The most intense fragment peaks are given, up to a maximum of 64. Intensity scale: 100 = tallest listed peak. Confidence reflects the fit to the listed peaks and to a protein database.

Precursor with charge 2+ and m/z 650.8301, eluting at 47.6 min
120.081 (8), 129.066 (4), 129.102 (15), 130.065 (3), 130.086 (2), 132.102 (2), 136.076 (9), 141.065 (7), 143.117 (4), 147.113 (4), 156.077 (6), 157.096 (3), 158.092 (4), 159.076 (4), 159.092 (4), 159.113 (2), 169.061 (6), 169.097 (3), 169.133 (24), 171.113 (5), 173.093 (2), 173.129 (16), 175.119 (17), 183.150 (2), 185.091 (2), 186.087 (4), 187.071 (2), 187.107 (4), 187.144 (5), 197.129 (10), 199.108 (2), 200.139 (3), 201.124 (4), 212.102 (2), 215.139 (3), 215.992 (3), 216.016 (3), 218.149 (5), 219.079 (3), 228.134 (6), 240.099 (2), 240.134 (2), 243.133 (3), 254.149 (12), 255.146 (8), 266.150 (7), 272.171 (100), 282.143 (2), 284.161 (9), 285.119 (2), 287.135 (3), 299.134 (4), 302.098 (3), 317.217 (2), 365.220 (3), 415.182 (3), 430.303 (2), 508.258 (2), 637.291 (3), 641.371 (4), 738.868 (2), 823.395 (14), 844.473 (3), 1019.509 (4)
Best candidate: D[-18.0106]AIPVSVSYDPR (highly likely)
PTMs: dehydration on D1 | Calculated monoisotopic mass: 1299.6459 Da | Precursor error: -0.2 ppm | Explained intensity: 58% | Neutral mass: 1299.646 Da
Identified fragments:
136.076,imm Y
141.065,a2
158.092,y1-NH3
159.113,int VS-CO
169.061,b2
169.097,int VS-H2O
169.133,int PV-CO
175.119,y1
187.107,int VS
197.129,int PV
254.149,a3
255.146,y2-NH3
266.150,int PVS-H2O
272.171,y2
282.143,b3
284.161,int PVS
637.291,y5
823.395,y7
1019.509,y9

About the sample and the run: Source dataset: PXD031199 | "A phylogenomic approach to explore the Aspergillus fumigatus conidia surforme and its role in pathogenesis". Recorded for this sample: material: conidial surface peptides (trypsin shaving); medium: potato dextrose agar. Cleaved with trypsin. The instrument was Q Exactive HF.